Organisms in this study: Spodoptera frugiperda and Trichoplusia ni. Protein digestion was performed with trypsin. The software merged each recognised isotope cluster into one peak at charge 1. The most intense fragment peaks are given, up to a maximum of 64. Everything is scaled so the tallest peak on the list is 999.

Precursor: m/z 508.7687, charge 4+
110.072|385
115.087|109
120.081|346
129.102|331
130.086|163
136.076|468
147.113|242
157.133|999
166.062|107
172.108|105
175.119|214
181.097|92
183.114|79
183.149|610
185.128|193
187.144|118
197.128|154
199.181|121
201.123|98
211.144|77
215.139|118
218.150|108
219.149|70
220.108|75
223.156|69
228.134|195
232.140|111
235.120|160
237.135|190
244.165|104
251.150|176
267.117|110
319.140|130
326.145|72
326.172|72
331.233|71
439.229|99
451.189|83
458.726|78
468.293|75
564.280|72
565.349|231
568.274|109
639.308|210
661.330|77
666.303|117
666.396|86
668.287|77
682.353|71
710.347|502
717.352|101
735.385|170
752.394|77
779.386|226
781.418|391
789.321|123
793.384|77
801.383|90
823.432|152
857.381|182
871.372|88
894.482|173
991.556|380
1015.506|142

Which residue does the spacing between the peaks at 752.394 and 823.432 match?
The residue matching the gap of 71.038 is alanine (A), residue mass 71.037.

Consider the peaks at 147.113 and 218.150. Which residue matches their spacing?
The interval measures 71.037 and matches alanine (A), residue mass 71.037.

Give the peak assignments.
  147.113 y1
  218.150 y2
  331.233 y3
  468.293 y4
  565.349 y5
  666.396 y6
  781.418 y7
  991.556 y9
  185.128 b2
  752.394 b7
  823.432 b8
  129.102 y1-H2O
  130.086 y1-NH3
  201.123 y2-NH3
  157.133 a2
  244.165 a3
  326.145 int STH
  326.172 int PID
  439.229 int ISTH
  661.330 int PIDTPH
  110.072 imm. H

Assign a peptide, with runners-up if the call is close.
#1 AISTHLEAAM(+15.99)PIDTPHLAK 99%